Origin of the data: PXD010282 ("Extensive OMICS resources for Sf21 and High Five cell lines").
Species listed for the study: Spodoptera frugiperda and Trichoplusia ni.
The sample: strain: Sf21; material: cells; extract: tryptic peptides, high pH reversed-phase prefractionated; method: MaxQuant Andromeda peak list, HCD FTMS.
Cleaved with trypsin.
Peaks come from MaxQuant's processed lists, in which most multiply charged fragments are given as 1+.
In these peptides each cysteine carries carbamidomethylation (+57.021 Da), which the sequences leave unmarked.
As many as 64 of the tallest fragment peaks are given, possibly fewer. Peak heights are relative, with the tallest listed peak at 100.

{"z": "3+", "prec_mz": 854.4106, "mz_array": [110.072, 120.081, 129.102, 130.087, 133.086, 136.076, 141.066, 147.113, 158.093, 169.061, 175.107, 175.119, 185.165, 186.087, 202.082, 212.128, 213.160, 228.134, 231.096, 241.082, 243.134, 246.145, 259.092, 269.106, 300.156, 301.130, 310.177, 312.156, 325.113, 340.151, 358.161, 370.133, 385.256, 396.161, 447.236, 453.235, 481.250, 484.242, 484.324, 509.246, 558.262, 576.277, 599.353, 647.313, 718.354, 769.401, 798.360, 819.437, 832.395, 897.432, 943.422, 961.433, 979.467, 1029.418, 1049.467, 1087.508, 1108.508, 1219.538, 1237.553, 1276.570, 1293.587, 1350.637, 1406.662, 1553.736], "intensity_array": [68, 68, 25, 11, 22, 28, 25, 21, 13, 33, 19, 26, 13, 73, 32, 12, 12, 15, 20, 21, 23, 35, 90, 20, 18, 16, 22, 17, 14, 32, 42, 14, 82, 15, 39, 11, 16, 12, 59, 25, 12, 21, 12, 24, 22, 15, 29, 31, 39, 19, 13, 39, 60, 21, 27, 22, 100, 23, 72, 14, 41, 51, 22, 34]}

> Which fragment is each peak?
imm(H)	110.072
imm(F)	120.081
y1-H2O	129.102
y1-NH3	130.087
imm(Y)	136.076
y1	147.113
a2	158.093
b2-NH3	169.061
b2	186.087
int(NS)	202.082
int(NL)	228.134
int(HY)	301.130
y2	310.177
b4-NH3	370.133
int(GNSH)	396.161
y3	447.236
y4-H2O	558.262
y4	576.277
y5	647.313
y6	718.354
y7	832.395
y8-H2O	943.422
y8	961.433
y9	1108.508
y10-NH3	1219.538
y11-NH3	1276.570
y11	1293.587
y12	1406.662
y13	1553.736

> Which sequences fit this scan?
ANSNLGNSHIFLGQFENAAEHYK
Assignment confidence: very high, 99%
Other contenders: none close

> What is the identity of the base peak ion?
At m/z 1108.508: y9, corresponding to the last 9 residues (FENAAEHYK), charge 1+.

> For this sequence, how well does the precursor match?
The theoretical m/z is 854.4104, which gives an error of +0.2 ppm.